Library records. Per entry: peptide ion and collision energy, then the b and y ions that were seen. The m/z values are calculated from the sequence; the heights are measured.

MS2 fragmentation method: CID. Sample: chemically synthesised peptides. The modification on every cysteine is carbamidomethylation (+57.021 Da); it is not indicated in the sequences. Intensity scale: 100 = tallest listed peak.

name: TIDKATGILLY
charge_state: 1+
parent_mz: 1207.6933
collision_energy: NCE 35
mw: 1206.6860
data:
  408.249: 1  # y3
  458.261: 2  # b4
  521.333: 1  # y4
  529.298: 7  # b5
  578.355: 1  # y5
  630.346: 6  # b6
  679.403: 3  # y6
  687.367: 4  # b7
  750.440: 2  # y7
  800.451: 32  # b8
  878.535: 6  # y8
  913.535: 40  # b9
  993.562: 5  # y9
  1026.619: 100  # b10
  1106.646: 1  # y10

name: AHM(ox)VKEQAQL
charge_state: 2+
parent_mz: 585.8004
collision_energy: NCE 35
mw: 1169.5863
data:
  209.103: 49  # b2
  260.160: 16  # y2
  292.155: 8  # b5²⁺
  331.198: 5  # y3
  356.139: 28  # b3
  420.705: 4  # b7²⁺
  455.207: 37  # b4
  456.224: 14  # b8²⁺
  459.256: 4  # y4
  481.752: 1  # y8²⁺
  520.253: 100  # b9²⁺
  550.282: 35  # y9²⁺
  712.345: 8  # b6
  716.394: 25  # y6
  815.462: 34  # y7
  840.403: 21  # b7
  911.440: 40  # b8
  962.498: 82  # y8
  1039.499: 1  # b9

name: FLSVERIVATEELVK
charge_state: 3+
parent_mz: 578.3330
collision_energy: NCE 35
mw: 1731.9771
data:
  180.136: 1  # y3²⁺
  246.181: 1  # y2
  261.160: 12  # b2
  309.179: 1  # y5²⁺
  348.192: 2  # b3
  359.703: 1  # y6²⁺
  366.706: 1  # b6²⁺
  395.221: 1  # y7²⁺
  423.248: 3  # b7²⁺
  444.755: 3  # y8²⁺
  447.260: 1  # b4
  472.782: 11  # b8²⁺
  488.308: 3  # y4
  501.298: 1  # y9²⁺
  508.300: 5  # b9²⁺
  579.348: 1  # y10²⁺
  617.350: 2  # y5
  623.346: 1  # b11²⁺
  643.869: 6  # y11²⁺
  687.867: 1  # b12²⁺
  693.404: 6  # y12²⁺
  718.398: 6  # y6
  732.404: 2  # b6
  736.920: 100  # y13²⁺
  744.409: 3  # b13²⁺
  789.435: 16  # y7
  793.462: 7  # y14²⁺
  793.943: 7  # b14²⁺
  845.488: 4  # b7
  888.504: 3  # y8
  944.556: 1  # b8
  1001.588: 1  # y9
  1015.594: 1  # b9
  1116.641: 1  # b10
  1157.689: 1  # y10
  1286.731: 1  # y11
  1374.726: 1  # b12
  1487.810: 1  # b13

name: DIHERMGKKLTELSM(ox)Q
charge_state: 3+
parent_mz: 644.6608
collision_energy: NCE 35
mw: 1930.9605
data:
  229.118: 1  # b2
  248.114: 1  # b4²⁺
  294.112: 4  # y2
  326.164: 1  # b5²⁺
  366.177: 2  # b3
  381.144: 4  # y3
  420.195: 1  # b7²⁺
  483.252: 1  # y8²⁺
  484.243: 2  # b8²⁺
  494.228: 3  # y4
  495.220: 3  # b4
  547.300: 6  # y9²⁺
  548.290: 6  # b9²⁺
  604.832: 7  # b10²⁺
  623.271: 22  # y5
  651.321: 2  # b5
  655.356: 3  # b11²⁺
  719.381: 4  # y12²⁺
  719.877: 16  # b12²⁺
  724.318: 5  # y6
  776.419: 39  # b13²⁺
  782.361: 3  # b6
  783.903: 5  # y13²⁺
  819.935: 36  # b14²⁺
  837.402: 5  # y7
  839.383: 3  # b7
  852.432: 16  # y14²⁺
  893.453: 100  # b15²⁺
  908.974: 1  # y15²⁺
  965.497: 1  # y8
  967.478: 2  # b8
  1093.592: 1  # y9
  1095.573: 1  # b9
  1150.614: 1  # y10
  1208.657: 1  # b10
  1281.654: 1  # y11
  1309.704: 1  # b11
  1438.747: 1  # b12
  1551.831: 1  # b13

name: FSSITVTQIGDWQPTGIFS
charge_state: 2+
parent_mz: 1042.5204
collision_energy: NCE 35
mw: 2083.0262
data:
  322.140: 1  # b3
  423.224: 1  # y4
  435.224: 5  # b4
  524.271: 2  # y5
  536.271: 5  # b5
  621.324: 44  # y6
  635.340: 19  # b6
  736.388: 4  # b7
  749.383: 36  # y7
  864.446: 23  # b8
  935.462: 24  # y8
  977.530: 54  # b9
  1034.552: 2  # b10
  1107.510: 72  # y10
  1149.579: 27  # b11
  1220.595: 44  # y11
  1335.658: 44  # b12
  1348.653: 29  # y12
  1449.701: 70  # y13
  1463.717: 100  # b13
  1548.769: 8  # y14
  1560.769: 1  # b14
  1649.817: 15  # y15
  1831.922: 1  # b17

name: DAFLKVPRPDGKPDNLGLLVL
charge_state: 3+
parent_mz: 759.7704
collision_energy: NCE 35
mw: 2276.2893
data:
  231.170: 3  # y2
  288.163: 1  # b5²⁺
  334.140: 17  # b3
  344.254: 2  # y3
  386.224: 1  # b7²⁺
  447.224: 10  # b4
  457.338: 1  # y4
  464.274: 4  # b8²⁺
  512.801: 1  # b9²⁺
  514.360: 1  # y5
  541.334: 1  # y10²⁺
  569.845: 2  # y11²⁺
  570.314: 24  # b10²⁺
  575.319: 3  # b5
  598.825: 1  # b11²⁺
  627.359: 4  # y12²⁺
  627.444: 4  # y6
  674.387: 43  # b6
  675.885: 8  # y13²⁺
  741.487: 6  # y7
  753.936: 1  # y14²⁺
  768.912: 18  # b14²⁺
  771.440: 1  # b7
  802.462: 21  # y15²⁺
  825.934: 24  # b15²⁺
  851.996: 20  # y16²⁺
  856.514: 1  # y8
  882.476: 30  # b16²⁺
  910.986: 14  # b17²⁺
  916.044: 45  # y17²⁺
  927.541: 2  # b8
  953.567: 5  # y9
  967.528: 67  # b18²⁺
  972.586: 28  # y18²⁺
  1024.070: 100  # b19²⁺
  1024.594: 100  # b9
  1046.120: 6  # y19²⁺
  1073.605: 25  # b20²⁺
  1081.638: 1  # y20²⁺
  1081.662: 1  # y10
  1138.683: 10  # y11
  1139.621: 11  # b10
  1196.642: 1  # b11
  1253.710: 1  # y12
  1324.737: 1  # b12
  1350.763: 1  # y13
  1421.790: 1  # b13
  1506.864: 1  # y14
  1536.817: 1  # b14
  1603.917: 1  # y15

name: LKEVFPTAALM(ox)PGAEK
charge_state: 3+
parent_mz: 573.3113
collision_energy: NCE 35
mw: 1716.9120
data:
  186.118: 1  # b3²⁺
  242.186: 3  # b2
  251.137: 2  # y5²⁺
  276.155: 3  # y2
  309.186: 1  # b5²⁺
  324.655: 5  # y6²⁺
  347.193: 3  # y3
  357.713: 4  # b6²⁺
  371.229: 2  # b3
  381.197: 17  # y7²⁺
  404.214: 2  # y4
  408.237: 5  # b7²⁺
  416.715: 15  # y8²⁺
  443.755: 16  # b8²⁺
  452.234: 12  # y9²⁺
  470.297: 25  # b4
  479.274: 30  # b9²⁺
  501.267: 100  # y5
  535.816: 26  # b10²⁺
  551.284: 42  # y11²⁺
  609.334: 42  # b11²⁺
  617.366: 37  # b5
  624.818: 19  # y12²⁺
  648.302: 54  # y6
  657.860: 2  # b12²⁺
  674.352: 1  # y13²⁺
  686.371: 2  # b13²⁺
  714.419: 9  # b6
  721.889: 10  # b14²⁺
  738.874: 2  # y14²⁺
  761.386: 38  # y7
  786.411: 7  # b15²⁺
  802.921: 1  # y15²⁺
  815.466: 6  # b7
  832.423: 22  # y8
  886.503: 11  # b8
  903.460: 8  # y9
  957.540: 11  # b9
  1004.508: 2  # y10
  1070.625: 2  # b10
  1101.561: 1  # y11
  1217.660: 1  # b11
  1314.713: 1  # b12
  1371.734: 1  # b13

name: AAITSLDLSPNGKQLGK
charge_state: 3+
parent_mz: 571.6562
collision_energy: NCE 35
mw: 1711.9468
data:
  204.134: 1  # y2
  223.142: 1  # y4²⁺
  256.166: 5  # b3
  287.190: 1  # y5²⁺
  315.700: 1  # y6²⁺
  317.218: 1  # y3
  357.213: 5  # b4
  421.248: 6  # y8²⁺
  444.245: 2  # b5
  445.277: 1  # y4
  464.764: 7  # y9²⁺
  521.306: 7  # y10²⁺
  557.329: 3  # b6
  578.820: 5  # y11²⁺
  630.393: 1  # y6
  635.362: 17  # y12²⁺
  672.356: 2  # b7
  678.878: 38  # y13²⁺
  698.875: 1  # b14²⁺
  729.402: 100  # y14²⁺
  744.436: 1  # y7
  755.417: 1  # b15²⁺
  783.928: 1  # b16²⁺
  785.944: 84  # y15²⁺
  821.462: 4  # y16²⁺
  841.489: 1  # y8
  872.472: 1  # b9
  928.521: 1  # y9
  969.525: 1  # b10
  1041.605: 1  # y10
  1083.568: 1  # b11
  1356.748: 1  # y13